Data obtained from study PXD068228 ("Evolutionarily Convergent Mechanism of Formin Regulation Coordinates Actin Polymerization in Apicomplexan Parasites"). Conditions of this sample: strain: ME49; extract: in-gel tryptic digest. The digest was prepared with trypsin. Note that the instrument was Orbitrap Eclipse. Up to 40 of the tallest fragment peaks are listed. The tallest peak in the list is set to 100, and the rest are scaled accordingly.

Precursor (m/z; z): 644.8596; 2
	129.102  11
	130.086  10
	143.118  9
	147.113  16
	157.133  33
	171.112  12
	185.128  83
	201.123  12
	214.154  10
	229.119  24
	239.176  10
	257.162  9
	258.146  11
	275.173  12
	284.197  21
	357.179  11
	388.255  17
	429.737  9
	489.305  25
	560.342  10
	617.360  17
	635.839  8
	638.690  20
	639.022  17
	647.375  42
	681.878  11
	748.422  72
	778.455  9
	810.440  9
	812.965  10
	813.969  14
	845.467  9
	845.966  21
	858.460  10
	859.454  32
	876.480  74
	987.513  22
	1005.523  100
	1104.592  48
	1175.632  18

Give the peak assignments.
129.10 -> y1-H2O | 130.09 -> y1-NH3 | 143.12 -> internal AV-CO | 147.11 -> y1 | 157.13 -> a2 | 171.11 -> internal AV | 185.13 -> b2 | 201.12 -> internal VE-CO | 229.12 -> internal VE | 257.16 -> y2-H2O | 258.15 -> y2-NH3 | 275.17 -> y2 | 284.20 -> b3 | 357.18 -> internal VEQ | 388.26 -> y3 | 429.74 -> y8-H2O^2+ | 489.31 -> y4 | 560.34 -> y5 | 647.38 -> y6 | 748.42 -> y7 | 859.45 -> y8-NH3 | 876.48 -> y8 | 987.51 -> y9-H2O | 1005.52 -> y9 | 1104.59 -> y10 | 1175.63 -> y11

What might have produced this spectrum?
LAVEQTSATLQK
Match probability: 99%